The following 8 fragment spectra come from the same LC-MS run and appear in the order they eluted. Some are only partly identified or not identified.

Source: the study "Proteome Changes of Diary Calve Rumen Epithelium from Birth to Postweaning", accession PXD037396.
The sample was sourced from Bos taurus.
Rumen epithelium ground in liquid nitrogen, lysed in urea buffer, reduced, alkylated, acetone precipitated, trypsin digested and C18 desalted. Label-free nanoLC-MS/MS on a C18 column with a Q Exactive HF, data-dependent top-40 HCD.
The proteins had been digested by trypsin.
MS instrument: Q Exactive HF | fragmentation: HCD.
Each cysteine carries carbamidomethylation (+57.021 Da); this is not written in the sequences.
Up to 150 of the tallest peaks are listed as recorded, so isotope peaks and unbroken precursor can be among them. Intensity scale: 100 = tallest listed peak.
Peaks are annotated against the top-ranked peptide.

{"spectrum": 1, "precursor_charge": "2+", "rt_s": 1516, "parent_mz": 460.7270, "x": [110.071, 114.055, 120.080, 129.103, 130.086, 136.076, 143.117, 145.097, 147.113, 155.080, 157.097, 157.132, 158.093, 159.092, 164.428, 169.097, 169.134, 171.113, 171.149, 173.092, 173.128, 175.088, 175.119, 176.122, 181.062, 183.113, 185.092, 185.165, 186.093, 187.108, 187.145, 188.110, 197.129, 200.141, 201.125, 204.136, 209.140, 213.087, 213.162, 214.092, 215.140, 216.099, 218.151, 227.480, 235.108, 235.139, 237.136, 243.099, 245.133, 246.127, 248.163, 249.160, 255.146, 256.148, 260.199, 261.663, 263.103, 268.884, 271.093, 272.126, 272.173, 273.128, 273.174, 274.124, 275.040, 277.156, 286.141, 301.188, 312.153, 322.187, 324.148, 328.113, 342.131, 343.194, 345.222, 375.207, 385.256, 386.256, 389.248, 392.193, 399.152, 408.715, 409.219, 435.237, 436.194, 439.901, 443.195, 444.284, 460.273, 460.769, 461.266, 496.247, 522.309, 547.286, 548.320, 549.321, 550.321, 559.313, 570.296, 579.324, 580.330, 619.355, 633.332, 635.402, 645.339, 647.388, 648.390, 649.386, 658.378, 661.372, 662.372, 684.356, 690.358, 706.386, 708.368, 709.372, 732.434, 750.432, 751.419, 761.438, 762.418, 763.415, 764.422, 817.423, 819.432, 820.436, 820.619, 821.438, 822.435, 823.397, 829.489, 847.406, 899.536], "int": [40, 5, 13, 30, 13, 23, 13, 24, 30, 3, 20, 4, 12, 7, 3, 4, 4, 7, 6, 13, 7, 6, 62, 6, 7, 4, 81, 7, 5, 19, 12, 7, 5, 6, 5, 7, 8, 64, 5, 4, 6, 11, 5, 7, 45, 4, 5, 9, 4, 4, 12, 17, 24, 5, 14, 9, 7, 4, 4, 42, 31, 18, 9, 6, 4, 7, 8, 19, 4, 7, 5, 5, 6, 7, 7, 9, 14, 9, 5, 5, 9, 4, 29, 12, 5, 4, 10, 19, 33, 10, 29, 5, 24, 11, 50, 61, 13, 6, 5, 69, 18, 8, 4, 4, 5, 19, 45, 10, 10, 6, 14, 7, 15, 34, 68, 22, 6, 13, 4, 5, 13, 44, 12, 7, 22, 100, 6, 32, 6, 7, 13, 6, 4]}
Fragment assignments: a2 = 185.092, y5 = 579.324, y6 = 708.368, b2 = 213.087, y1 = 175.119, y3 = 409.219, y4 = 522.309, y6 13C = 709.372, y5 13C = 580.330, y6-H2O = 690.358, imm. F = 120.080, y1-NH3 = 158.093, b4 = 399.152, y7 = 823.397, y2 = 322.187, b3 = 342.131, y1 13C = 176.122, a2 13C = 186.093, y3-NH3 = 392.193, b2 13C = 214.092
Proposed peptides: {"[Delta:H(2)C(2)]-ADEGISFR": "highly likely, 85%"}
Explained intensity: 26%
Backbone bonds with an ion: 7 of 7

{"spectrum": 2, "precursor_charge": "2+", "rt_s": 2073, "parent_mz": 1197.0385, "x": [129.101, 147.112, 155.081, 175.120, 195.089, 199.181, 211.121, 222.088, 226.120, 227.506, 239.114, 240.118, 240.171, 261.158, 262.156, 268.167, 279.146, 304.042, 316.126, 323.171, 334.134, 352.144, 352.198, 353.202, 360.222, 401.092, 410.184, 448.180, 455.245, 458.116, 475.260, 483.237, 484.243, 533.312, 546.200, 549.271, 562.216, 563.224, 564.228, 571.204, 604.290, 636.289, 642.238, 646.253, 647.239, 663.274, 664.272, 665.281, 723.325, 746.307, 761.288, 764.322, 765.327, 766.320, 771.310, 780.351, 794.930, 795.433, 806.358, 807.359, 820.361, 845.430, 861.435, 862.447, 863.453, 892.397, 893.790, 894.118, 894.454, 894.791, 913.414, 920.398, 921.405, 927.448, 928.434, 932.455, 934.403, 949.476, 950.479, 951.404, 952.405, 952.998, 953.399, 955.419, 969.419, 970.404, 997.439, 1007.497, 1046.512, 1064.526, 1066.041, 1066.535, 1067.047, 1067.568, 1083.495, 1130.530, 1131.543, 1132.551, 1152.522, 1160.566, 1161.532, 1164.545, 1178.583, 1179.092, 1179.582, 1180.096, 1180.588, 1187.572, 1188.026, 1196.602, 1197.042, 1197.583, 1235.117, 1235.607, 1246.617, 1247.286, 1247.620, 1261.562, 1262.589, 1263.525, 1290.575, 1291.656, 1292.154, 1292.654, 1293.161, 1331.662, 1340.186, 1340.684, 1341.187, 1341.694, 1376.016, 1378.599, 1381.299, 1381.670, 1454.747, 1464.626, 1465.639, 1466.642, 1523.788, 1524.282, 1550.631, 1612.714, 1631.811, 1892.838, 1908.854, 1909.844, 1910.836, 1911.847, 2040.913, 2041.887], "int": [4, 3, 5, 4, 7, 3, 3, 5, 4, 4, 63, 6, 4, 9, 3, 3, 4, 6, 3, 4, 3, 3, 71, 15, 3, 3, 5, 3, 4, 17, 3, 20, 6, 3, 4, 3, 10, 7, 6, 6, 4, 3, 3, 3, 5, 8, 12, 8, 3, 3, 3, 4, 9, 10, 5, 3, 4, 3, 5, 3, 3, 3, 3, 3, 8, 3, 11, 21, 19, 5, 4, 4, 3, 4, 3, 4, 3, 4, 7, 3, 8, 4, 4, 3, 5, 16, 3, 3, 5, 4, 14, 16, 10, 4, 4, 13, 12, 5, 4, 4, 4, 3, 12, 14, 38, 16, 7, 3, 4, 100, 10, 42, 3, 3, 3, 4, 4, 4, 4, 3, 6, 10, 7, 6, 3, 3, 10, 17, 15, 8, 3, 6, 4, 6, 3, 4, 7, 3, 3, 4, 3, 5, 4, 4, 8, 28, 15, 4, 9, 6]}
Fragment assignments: b3 = 352.198, b2 = 239.114, y17 13C = 1909.844, b4 = 483.237, y17 13C2 = 1910.836, b3 13C = 353.202, y10 = 1130.530, y2 = 261.158, y17 = 1908.854, y13 13C = 1465.639, b2 13C = 240.118, y11 = 1290.575, b4 13C = 484.243, y7 = 806.358, y8 = 920.398, a4 = 455.245, y13 = 1464.626, b10-H2O = 1083.495, y5 = 604.290, y1-H2O = 129.101, b8 = 927.448, y17 13C3 = 1911.847, y1 = 147.112, y13 13C2 = 1466.642, y4 = 475.260, y3 = 360.222, y8 13C = 921.405, y7 13C = 807.359, a2 = 211.121
Proposed peptides: {"THIMPAEFSSCPLNSDEDVNK as its M+2 isotope": "almost certain, 99%"}
Chemical formula: C100H155N27O37S2
Explained intensity: 27%
Backbone bonds with an ion: 13 of 20

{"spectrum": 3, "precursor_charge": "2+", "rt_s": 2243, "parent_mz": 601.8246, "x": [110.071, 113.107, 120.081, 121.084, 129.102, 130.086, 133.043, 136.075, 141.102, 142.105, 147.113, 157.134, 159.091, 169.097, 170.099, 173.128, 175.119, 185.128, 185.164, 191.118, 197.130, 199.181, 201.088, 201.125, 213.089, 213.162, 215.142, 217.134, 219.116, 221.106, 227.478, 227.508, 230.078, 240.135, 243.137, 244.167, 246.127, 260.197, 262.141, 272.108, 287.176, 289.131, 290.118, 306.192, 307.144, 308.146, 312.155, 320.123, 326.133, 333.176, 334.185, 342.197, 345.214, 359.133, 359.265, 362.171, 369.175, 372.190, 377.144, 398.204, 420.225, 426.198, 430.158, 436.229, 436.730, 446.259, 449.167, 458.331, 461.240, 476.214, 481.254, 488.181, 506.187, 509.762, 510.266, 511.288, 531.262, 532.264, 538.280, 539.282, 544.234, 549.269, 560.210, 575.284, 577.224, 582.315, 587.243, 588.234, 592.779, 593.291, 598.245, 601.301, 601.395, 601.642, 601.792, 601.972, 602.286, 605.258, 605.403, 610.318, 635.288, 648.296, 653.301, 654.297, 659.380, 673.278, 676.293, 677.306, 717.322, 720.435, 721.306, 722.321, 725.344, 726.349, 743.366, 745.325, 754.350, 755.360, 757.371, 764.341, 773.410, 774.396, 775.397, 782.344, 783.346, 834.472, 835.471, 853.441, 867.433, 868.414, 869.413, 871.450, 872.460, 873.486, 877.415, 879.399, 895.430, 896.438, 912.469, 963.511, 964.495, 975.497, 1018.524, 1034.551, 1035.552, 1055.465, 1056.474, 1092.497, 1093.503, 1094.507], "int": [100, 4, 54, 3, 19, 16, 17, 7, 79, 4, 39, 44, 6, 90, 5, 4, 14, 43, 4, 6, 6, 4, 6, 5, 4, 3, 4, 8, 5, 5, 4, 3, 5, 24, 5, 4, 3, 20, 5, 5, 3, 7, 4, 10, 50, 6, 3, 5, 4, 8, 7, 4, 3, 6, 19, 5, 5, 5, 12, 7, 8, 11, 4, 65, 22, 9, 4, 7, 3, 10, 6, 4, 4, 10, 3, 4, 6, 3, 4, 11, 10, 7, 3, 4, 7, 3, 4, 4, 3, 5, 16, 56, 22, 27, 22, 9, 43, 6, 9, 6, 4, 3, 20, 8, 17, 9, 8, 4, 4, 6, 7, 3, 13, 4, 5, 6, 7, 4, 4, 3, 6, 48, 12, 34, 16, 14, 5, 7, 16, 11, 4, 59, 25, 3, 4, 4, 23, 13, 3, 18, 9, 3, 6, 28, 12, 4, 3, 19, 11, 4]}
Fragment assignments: b2 = 169.097, a2 = 141.102, imm. F = 120.081, y1 = 147.113, y9 = 1034.551, b3 = 240.135, y2 = 260.197, y1-H2O = 129.102, y3 = 359.265, y8 = 963.511, y1-NH3 = 130.086, b6 = 598.245, y7 = 834.472, y9 13C = 1035.552, int(NDF) = 377.144, int(NDFV) = 476.214, y5 = 605.403, y4 = 458.331, y6 = 720.435, b4 = 369.175, int(DFV) = 362.171, y7 13C = 835.471, b2 13C = 170.099, int(AEND) = 430.158, int(ENDF) = 506.187, a2 13C = 142.105, imm. F 13C = 121.084, int(DFVV) = 461.240
Proposed peptides: {"[Delta:H(2)C(2)]-AAAENDFVVLK": "highly likely, 85%"}
Explained intensity: 28%
Backbone bonds with an ion: 9 of 10

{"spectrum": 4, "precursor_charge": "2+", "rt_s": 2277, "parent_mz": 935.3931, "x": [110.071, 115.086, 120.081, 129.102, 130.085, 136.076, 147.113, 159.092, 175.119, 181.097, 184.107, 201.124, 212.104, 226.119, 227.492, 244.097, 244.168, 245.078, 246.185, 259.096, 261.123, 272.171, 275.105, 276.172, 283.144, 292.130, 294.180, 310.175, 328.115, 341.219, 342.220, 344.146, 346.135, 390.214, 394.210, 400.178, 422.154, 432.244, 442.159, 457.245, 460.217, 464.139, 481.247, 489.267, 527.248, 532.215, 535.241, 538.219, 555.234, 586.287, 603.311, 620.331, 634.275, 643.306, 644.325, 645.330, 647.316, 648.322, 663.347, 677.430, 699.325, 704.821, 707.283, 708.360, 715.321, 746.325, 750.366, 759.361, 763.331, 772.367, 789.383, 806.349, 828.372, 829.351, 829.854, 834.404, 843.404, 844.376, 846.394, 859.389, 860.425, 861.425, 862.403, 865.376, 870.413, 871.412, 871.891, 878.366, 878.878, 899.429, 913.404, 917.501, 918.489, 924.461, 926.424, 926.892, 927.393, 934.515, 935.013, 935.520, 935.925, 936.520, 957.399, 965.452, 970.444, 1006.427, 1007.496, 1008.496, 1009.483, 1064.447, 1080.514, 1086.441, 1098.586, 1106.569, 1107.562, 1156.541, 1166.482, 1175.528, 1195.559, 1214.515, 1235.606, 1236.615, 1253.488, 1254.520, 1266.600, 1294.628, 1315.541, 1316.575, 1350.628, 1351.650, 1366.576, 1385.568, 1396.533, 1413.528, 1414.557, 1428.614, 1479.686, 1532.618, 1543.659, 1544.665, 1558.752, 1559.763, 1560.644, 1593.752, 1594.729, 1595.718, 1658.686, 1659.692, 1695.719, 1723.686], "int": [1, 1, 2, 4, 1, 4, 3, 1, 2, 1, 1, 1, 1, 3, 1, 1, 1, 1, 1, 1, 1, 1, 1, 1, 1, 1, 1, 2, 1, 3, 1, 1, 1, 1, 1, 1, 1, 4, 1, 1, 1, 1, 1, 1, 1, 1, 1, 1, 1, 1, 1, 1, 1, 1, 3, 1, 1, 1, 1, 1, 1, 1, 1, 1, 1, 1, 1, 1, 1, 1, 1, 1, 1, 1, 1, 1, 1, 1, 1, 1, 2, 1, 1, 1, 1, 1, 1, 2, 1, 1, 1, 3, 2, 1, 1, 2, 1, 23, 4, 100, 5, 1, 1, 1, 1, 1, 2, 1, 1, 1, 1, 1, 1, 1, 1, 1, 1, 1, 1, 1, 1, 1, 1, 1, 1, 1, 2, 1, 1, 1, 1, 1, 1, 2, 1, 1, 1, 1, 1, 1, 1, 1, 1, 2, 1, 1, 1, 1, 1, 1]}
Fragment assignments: y1-H2O = 129.102, imm. Y = 136.076, y1 = 147.113, parent-NH3^2+ = 926.892, y10 = 1315.541, y14^2+ = 878.366, imm. F = 120.081, y2 = 310.175, b12 = 1413.528, y3 = 457.245, y12 = 1543.659, parent-NH3^2+ 13C = 927.393, b4 = 442.159, a5 = 527.248, int(PDD) = 328.115, b14 = 1723.686, y13 = 1658.686, y1-NH3 = 130.085, y13 13C = 1659.692, b2 = 212.104, y9 = 1214.515, y11 = 1428.614, b5 = 555.234, y12-H2O^2+ = 763.331, y12 13C = 1544.665, b12-NH3 = 1396.533, y7 = 957.399, y4 = 586.287, b8 = 913.404, y8 = 1086.441, int(DDI) = 344.146, b5-NH3 = 538.219, a2 = 184.107, y5 = 643.306
Proposed peptides: {"NPDDITQEEYGEFYK, carrying a sodium ion in place of a proton (+21.982 Da) at an undetermined site": "highly likely, 90%"}

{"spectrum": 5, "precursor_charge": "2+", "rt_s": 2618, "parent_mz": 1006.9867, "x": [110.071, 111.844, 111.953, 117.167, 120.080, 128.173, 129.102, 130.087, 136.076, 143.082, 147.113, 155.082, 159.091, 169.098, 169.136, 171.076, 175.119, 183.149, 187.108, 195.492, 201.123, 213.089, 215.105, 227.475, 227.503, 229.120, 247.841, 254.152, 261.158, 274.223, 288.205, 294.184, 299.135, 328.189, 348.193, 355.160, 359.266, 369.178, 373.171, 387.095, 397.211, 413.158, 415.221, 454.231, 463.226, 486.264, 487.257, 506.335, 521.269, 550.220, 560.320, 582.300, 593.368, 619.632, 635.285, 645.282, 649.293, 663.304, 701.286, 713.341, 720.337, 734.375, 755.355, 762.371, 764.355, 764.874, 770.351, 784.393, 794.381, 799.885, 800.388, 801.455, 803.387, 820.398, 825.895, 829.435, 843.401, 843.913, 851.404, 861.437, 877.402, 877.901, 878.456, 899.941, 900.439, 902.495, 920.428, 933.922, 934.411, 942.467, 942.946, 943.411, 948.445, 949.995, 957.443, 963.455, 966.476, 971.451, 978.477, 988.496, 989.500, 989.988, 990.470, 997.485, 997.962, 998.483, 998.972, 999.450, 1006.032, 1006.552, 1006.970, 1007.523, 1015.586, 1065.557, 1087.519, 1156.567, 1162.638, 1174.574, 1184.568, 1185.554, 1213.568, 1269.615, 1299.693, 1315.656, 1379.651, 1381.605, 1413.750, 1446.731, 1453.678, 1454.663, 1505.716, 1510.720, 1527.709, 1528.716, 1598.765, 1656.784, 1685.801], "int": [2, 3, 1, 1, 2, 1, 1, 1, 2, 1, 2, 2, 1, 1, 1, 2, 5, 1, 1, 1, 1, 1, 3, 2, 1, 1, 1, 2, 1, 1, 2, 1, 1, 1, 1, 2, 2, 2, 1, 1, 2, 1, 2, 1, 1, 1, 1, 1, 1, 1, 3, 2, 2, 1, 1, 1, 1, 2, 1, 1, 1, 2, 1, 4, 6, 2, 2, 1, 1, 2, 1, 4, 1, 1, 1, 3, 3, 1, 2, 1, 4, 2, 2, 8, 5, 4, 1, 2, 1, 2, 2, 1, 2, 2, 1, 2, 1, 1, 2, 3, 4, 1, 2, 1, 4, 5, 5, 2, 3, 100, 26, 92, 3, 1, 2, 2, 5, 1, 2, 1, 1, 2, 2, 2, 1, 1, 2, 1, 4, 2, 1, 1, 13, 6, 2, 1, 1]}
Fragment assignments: y13 = 1527.709, y16^2+ = 899.941, y13 13C = 1528.716, y13^2+ = 764.355, parent-NH3^2+ = 998.483, y16^2+ 13C = 900.439, b16^2+ = 877.402, b14 = 1453.678, y15^2+ = 843.401, y4 = 560.320, b2 = 215.105, y7 = 829.435, y1 = 147.113, imm. H = 110.071, y14^2+ = 799.885, y14 = 1598.765, b4-H2O = 397.211, b16^2+ 13C = 877.901, b17^2+ = 933.922, b9 = 948.445, b11 = 1184.568, y11 = 1315.656, a11 = 1156.567, b4 = 415.221, y15 = 1685.801, y9 = 1065.557, a2 = 187.108, y8 = 966.476, y13-NH3 = 1510.720, imm. W = 159.091, y13-H2O^2+ = 755.355, y17^2+ = 957.443, y1-H2O = 129.102, y14^2+ 13C = 800.388, b5 = 486.264, b3 = 328.189, y1-NH3 = 130.087
Proposed peptides: {"VDLSAPDVEVHGPDWNLK with a sodium ion in place of a proton (+21.982 Da) (unlocalised)": "highly likely, 90%"}

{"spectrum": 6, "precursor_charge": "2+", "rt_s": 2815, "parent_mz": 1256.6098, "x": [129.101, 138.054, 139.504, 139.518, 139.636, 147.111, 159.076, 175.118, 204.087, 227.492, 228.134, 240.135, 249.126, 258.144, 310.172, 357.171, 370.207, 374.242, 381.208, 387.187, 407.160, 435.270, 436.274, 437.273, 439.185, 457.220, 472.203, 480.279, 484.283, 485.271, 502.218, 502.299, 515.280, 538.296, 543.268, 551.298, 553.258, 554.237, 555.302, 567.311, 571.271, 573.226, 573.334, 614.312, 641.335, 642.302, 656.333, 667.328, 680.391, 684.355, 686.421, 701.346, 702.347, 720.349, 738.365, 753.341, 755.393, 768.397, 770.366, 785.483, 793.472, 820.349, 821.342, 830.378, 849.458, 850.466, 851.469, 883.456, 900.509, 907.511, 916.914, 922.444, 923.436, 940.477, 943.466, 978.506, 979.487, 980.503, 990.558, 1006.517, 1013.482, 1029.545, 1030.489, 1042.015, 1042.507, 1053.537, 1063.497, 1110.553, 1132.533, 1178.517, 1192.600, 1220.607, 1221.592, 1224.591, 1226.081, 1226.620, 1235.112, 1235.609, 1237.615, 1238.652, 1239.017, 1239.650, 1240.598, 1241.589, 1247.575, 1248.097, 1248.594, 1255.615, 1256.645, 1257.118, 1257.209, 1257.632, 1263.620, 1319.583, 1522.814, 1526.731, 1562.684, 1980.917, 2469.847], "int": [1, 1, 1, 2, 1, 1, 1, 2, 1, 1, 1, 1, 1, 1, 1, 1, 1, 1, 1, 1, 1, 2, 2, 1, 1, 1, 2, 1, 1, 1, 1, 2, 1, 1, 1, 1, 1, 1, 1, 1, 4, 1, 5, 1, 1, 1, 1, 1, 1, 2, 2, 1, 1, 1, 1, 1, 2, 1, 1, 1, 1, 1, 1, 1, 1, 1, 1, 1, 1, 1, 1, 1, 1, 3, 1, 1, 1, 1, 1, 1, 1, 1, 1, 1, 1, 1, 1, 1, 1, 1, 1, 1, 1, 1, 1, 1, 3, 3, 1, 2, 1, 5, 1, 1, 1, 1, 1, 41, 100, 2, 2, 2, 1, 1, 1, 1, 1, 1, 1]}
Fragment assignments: parent-NH3^2+ = 1248.097, y5 = 567.311, parent-NH3^2+ 13C = 1248.594, b3 = 258.144, y3 = 381.208, y6 = 680.391, y2 = 310.172, b7 = 701.346, b9 = 943.466, b10 = 1030.489, y1-H2O = 129.101, b8 = 830.378, b3-H2O = 240.135, y4 = 480.279, y17-NH3 = 1980.917, y7 = 793.472, b16^2+ = 916.914, b12 = 1319.583, b10-NH3 = 1013.482, y1 = 147.111, b2 = 159.076, b5 = 515.280, b4 = 387.187, b7 13C = 702.347
Proposed peptides: {"SAVEKGEELSCEERN[Deamidated]LLSVAYK": "highly likely, 90%"}
Chemical formula: C106H174N28O40S
Explained intensity: 5%
Backbone bonds with an ion: 16 of 21

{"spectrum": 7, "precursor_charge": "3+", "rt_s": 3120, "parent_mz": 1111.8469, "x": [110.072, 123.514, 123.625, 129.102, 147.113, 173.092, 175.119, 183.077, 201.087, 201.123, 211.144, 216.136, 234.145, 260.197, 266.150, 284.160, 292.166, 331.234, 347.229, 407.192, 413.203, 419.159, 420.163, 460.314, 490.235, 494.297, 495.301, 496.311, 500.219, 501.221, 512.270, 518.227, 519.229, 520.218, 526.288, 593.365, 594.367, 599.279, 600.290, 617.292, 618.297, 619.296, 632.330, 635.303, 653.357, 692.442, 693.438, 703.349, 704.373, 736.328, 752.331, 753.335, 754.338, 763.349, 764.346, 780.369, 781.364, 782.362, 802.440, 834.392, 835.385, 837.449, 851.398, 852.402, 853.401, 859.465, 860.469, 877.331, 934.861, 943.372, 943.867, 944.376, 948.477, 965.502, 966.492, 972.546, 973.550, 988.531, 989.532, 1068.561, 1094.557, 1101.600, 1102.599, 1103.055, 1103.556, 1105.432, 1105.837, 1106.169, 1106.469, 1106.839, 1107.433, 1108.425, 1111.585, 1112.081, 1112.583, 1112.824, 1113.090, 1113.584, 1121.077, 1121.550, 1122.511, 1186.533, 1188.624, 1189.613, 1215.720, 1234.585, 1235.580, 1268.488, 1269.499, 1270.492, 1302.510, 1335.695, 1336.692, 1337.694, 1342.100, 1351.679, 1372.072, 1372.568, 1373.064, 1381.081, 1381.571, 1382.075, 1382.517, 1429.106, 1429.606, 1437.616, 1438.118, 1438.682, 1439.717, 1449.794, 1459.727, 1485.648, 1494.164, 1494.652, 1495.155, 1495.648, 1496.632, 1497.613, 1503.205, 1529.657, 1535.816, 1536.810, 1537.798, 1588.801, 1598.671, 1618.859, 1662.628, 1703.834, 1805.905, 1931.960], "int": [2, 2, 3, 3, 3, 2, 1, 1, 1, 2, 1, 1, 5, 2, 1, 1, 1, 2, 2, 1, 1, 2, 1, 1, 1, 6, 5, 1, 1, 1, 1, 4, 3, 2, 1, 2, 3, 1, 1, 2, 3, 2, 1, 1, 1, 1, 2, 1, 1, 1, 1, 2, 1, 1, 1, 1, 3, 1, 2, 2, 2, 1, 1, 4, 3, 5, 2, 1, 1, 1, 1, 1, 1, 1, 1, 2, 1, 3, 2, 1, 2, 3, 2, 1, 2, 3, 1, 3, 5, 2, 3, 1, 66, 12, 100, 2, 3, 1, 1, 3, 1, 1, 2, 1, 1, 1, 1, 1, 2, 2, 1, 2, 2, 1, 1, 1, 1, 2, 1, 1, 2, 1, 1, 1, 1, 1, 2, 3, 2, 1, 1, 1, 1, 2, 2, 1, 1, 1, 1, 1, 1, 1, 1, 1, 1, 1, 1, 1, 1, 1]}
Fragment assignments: y2 = 234.145, parent-NH3^3+ = 1106.169, y1 = 147.113, y1-H2O = 129.102, y15 = 1335.695, y3 = 347.229, imm. H = 110.072, b27-H2O^2+ 13C = 1372.568, y15 13C = 1336.692, a2 = 173.092, b28^2+ 13C = 1438.118, b27^2+ 13C = 1381.571, b27-H2O^2+ 13C2 = 1373.064, b2 = 201.087, b28-NH3^2+ = 1429.106, b29^2+ = 1494.164, y4 = 460.314, b29-NH3^2+ = 1485.648, b16^2+ = 943.372, b28^2+ = 1437.616, b28-NH3^2+ 13C = 1429.606, y17 = 1535.816, b27-H2O^2+ = 1372.072, b16^2+ 13C = 943.867, b27^2+ 13C2 = 1382.075, b2-H2O = 183.077, y2-H2O = 216.136, y17 13C = 1536.810, b27^2+ = 1381.081, parent-H2O^3+ = 1105.837, b16^2+ 13C2 = 944.376, y15 13C2 = 1337.694
Proposed peptides: {"EAESCDCLQGFQLTHSLGGGTGSGMGTLLISK + a sodium ion in place of a proton (+21.982 Da) (site open)": "about even, 40%"}

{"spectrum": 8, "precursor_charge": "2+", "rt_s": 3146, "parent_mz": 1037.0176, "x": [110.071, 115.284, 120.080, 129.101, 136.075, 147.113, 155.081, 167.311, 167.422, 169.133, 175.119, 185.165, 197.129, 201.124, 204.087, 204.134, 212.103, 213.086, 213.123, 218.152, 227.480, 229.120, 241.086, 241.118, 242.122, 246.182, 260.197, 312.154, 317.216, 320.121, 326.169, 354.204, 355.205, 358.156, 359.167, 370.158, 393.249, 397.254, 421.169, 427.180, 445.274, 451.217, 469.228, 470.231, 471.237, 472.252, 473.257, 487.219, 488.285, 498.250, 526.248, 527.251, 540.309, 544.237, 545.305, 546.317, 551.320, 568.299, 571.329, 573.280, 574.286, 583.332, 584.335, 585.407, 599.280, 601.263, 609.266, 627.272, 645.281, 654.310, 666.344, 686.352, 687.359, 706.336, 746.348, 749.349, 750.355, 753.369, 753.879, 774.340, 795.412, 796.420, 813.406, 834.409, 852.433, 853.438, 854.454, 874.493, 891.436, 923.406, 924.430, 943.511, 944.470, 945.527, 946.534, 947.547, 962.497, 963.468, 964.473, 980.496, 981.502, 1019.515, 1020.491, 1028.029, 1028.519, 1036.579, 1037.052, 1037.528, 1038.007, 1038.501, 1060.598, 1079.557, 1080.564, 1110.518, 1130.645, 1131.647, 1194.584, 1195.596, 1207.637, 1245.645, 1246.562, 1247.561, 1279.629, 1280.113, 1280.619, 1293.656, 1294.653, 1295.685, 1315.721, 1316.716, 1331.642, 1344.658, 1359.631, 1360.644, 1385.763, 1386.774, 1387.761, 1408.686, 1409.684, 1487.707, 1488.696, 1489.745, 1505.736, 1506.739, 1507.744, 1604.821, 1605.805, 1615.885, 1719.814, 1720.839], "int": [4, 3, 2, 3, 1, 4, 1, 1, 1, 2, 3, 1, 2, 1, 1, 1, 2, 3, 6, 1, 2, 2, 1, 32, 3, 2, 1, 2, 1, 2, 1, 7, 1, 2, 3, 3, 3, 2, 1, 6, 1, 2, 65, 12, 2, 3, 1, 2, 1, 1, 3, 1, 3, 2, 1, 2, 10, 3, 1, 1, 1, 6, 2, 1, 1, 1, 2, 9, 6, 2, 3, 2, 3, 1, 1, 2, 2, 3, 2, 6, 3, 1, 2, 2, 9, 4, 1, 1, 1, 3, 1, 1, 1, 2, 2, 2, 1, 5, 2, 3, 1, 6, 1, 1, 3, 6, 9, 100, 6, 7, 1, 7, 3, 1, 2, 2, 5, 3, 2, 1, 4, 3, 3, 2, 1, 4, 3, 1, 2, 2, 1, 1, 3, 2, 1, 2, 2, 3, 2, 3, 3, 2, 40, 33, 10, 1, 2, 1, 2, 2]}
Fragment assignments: b4 = 469.228, y13 = 1505.736, y13 13C = 1506.739, b2 = 241.118, b4 13C = 470.231, y13 13C2 = 1507.744, y7 = 852.433, b3 = 354.204, y9 = 1079.557, a2 = 213.123, int(DVPD) = 427.180, y4 = 583.332, y10 = 1194.584, y8-NH3 = 963.468, y7 13C = 853.438, imm. H = 110.071, y11 = 1293.656, y1 = 147.113, y13^2+ = 753.369, int(PD) = 213.086, y13-NH3 = 1488.696, y11 13C = 1294.653, b2 13C = 242.122, y6 = 795.412, y10 13C = 1195.596, b5 = 568.299, y12 = 1408.686, y13-H2O = 1487.707, int(PDVDV) = 526.248, y9 13C = 1080.564, y8 = 980.496, parent-NH3^2+ = 1028.519, y1-H2O = 129.101, y3 = 397.254, b4-H2O = 451.217, y7-H2O = 834.409, b4 13C2 = 471.237, int(PDVDVQ) = 654.310, y15 = 1719.814, y4 13C = 584.335, y12 13C = 1409.684, int(DVP) = 312.154, int(VP) = 197.129, int(VP-CO) = 169.133, int(DI) = 229.120, y8-NH3 13C = 964.473, y14 = 1604.821, y8-H2O = 962.497, y2 = 260.197, int(DI-CO) = 201.124, y8 13C = 981.502, int(GP) = 155.081, b3 13C = 355.205, y6 13C = 796.420, int(PDVDV) 13C = 527.251
Proposed peptides: {"[Delta:H(2)C(2)]-VDIDVPDVDVQGPDWHLK": "highly likely, 85%"}
Explained intensity: 52%
Backbone bonds with an ion: 15 of 17